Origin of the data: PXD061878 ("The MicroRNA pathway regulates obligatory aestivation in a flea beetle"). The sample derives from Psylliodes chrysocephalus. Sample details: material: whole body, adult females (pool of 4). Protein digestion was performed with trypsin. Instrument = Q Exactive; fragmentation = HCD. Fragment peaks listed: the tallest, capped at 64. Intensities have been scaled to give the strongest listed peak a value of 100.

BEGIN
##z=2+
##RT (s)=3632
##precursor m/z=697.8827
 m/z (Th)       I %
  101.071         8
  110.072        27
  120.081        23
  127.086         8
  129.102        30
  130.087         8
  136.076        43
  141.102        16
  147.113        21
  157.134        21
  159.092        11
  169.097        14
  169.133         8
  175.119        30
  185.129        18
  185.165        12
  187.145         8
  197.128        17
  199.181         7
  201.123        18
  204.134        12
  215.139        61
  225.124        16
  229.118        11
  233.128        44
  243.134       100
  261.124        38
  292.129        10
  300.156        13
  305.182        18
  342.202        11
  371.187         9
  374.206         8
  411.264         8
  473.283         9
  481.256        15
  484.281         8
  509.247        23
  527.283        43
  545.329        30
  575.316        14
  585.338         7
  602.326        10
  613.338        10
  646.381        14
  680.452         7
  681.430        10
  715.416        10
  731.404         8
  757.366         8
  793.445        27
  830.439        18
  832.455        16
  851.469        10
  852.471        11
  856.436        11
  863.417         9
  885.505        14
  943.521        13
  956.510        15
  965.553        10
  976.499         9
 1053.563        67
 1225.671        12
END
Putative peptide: ELVPYFTPTLSK
Confidence: 0.99
Not ruled out: none
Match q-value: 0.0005; Protein match: RCC1-like domain-containing protein (PSYICH_LOCUS2684, A0A9P0CKC7); Protein positions: 284-295; Taxon: Psylliodes chrysocephalus; Order not fixed by the main ion series: E1-L2, P8-S11
Assigned peaks:
ion	m/z
imm F	120.081
y1-H2O	129.102
y1-NH3	130.087
imm Y	136.076
y1	147.113
int VP-CO	169.133
int VP	197.128
int LS	201.123
a2	215.139
b2-H2O	225.124
int PY-CO	233.128
b2	243.134
int PY	261.124
int TPT	300.156
b3	342.202
y9++	527.283
y5	545.329
y6	646.381
y7	793.445
y8	956.510
y9	1053.563